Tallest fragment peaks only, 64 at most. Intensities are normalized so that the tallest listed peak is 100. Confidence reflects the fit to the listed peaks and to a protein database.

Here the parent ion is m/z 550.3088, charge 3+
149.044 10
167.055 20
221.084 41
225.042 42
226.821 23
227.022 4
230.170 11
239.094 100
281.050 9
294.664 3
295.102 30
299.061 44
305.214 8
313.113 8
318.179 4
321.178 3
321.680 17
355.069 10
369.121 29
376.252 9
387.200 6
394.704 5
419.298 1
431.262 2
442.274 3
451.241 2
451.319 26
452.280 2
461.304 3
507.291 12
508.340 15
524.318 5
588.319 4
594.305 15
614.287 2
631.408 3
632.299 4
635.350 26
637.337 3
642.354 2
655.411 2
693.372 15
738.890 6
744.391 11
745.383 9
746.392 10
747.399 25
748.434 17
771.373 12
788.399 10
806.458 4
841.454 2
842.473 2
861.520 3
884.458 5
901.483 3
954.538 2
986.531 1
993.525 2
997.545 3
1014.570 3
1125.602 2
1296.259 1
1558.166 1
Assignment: [+304.2071]-AMQLIAEAEGRR
Posterior probability: 99%
Formula: C63[13C]7H122N20[15N]2O21S
Mass error: -0.3 ppm
Bond coverage: 6 of 11
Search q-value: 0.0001
Observed mass: 1647.905 Da
Stretches of unproven order: A6-E7, A8-R12
Ion assignments: 635.350 -> b3, 748.434 -> b4, 507.291 -> b2, 771.373 -> y7-NH3, 788.399 -> y7, 376.252 -> b1, 305.214 -> tag ion, 884.458 -> y8-NH3, 394.704 -> y7++, 588.319 -> y5, 637.337 -> y11++, 901.483 -> y8, 861.520 -> b5, 997.545 -> y9-NH3, 1014.570 -> y9, 294.664 -> y5++, 1125.602 -> y10-NH3, 451.241 -> y8++

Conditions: Digestion enzyme: trypsin. Data were collected on Orbitrap Fusion Lumos.